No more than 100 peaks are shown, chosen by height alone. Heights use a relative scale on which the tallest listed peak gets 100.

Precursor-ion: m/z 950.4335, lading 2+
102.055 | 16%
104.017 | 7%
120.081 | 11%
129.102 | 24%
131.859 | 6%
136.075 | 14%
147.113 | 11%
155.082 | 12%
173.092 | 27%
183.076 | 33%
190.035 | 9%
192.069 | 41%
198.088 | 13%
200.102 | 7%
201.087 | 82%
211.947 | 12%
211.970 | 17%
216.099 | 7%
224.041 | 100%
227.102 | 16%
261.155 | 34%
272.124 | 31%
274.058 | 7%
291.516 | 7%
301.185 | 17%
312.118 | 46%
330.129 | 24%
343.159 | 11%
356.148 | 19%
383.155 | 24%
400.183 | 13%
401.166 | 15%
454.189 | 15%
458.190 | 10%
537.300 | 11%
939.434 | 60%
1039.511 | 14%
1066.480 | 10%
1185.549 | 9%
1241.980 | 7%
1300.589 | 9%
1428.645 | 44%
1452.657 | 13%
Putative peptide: no peptide assigned

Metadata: This sample is of Bacillus subtilis subsp. subtilis str. 168 origin. Conditions of this sample: strain: 168. Proteins were proteolysed with trypsin. The peptides were measured on Q Exactive.